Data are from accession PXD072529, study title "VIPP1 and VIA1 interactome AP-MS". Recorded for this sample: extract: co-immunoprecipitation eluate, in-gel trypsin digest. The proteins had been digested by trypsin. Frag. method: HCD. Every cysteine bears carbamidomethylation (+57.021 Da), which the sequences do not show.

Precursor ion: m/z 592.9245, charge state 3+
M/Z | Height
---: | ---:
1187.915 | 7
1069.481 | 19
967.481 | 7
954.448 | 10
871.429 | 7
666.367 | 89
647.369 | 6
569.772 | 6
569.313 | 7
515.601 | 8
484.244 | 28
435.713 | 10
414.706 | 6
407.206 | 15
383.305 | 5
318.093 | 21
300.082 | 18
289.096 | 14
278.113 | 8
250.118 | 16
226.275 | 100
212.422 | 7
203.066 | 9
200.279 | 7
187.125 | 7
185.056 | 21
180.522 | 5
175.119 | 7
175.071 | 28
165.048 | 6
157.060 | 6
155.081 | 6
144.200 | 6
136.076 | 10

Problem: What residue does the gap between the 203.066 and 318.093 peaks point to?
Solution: With a residue mass of 115.027, aspartate (D) matches the gap of 115.027.

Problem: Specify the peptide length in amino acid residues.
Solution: It contains 15 residues.

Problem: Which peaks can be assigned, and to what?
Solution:
ion	m/z
y1	175.119
y5	569.313
y6	666.367
y8	954.448
y9	1069.481
b2	203.066
b3	318.093
b2-H2O	185.056
b3-H2O	300.082
a2	175.071
int(PG)	155.081
int(NY-CO)	250.118
int(NY)	278.113
int(CQ)	289.096
imm(Y)	136.076

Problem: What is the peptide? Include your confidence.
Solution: DSDLNYDCQPGSHLR
Assignment confidence: 0.99

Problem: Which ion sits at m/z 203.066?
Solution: It is b2 at m/z 203.066: the first 2 residues (DS), charge 1+.

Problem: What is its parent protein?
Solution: Uncharacterized protein (CHLRE_14g616700v5, A0A2K3CXM6, Chlamydomonas reinhardtii), residues 914 to 928.

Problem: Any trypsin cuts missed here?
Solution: No site was missed.